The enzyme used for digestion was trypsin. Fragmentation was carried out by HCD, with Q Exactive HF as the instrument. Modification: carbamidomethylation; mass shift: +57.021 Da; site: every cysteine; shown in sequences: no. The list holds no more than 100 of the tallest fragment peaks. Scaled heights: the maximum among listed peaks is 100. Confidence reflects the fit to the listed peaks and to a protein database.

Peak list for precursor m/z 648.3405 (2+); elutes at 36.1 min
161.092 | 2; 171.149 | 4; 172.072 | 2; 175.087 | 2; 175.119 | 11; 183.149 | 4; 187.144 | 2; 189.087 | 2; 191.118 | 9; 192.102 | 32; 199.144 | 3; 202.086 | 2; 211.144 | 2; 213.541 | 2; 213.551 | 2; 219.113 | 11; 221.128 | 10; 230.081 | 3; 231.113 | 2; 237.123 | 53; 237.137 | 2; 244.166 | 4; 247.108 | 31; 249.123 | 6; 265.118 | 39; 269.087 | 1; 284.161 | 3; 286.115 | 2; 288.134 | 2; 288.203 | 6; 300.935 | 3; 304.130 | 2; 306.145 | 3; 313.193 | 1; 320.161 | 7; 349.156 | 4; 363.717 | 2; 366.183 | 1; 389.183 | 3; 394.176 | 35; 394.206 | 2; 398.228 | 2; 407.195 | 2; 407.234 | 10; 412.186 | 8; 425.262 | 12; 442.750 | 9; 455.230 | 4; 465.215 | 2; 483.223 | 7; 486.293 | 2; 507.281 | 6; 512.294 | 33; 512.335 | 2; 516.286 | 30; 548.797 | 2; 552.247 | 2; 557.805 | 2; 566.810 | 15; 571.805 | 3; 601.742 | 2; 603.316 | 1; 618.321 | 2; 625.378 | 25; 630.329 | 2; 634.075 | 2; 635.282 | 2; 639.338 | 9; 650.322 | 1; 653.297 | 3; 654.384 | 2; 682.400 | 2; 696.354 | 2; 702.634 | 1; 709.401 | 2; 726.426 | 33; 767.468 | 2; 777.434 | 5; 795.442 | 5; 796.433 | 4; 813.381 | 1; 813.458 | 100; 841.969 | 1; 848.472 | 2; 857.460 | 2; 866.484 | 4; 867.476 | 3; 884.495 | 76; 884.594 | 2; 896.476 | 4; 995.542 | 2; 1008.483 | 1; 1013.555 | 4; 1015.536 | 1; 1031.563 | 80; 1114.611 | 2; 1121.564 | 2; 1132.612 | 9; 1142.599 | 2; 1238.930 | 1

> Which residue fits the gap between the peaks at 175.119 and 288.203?
With a residue mass of 113.084, leucine or isoleucine (L/I) matches the gap of 113.084.

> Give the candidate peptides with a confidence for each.
YTFASTLSHLR (confidence 99%)

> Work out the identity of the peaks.
int ST-CO (161.092), y1 (175.119), int ST (189.087), int FA-CO (191.118), int FA (219.113), int TF-CO (221.128), int TF-H2O (231.113), a2 (237.123), b2-H2O (247.108), int TF (249.123), b2 (265.118), int FAS-H2O (288.134), y2 (288.203), int FAS (306.145), y5^2 (313.193), int TFA (320.161), y6^2 (363.717), b3-H2O (394.176), y7-H2O^2 (398.228), int TFAS (407.195), y7^2 (407.234), b3 (412.186), y3 (425.262), y8^2 (442.750), a4 (455.230), b4-H2O (465.215), b4 (483.223), y9-H2O^2 (507.281), y4 (512.294), y9^2 (516.286), b5-H2O (552.247), y10-H2O^2 (557.805), y10^2 (566.810), y5 (625.378), parent-H2O^2 (639.338), b6-H2O (653.297), y6-NH3 (709.401), y6 (726.426), y7-H2O (795.442), y7-NH3 (796.433), y7 (813.458), y8-H2O (866.484), y8-NH3 (867.476), y8 (884.495), b9 (1008.483), y9-H2O (1013.555), y9 (1031.563), b10 (1121.564), y10 (1132.612)

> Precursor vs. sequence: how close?
The calculated value is m/z 648.3408, and the resulting error is -0.4 ppm.

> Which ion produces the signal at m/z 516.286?
m/z 516.286 is due to y9^2, that is, the last 9 residues (FASTLSHLR), charge 2+.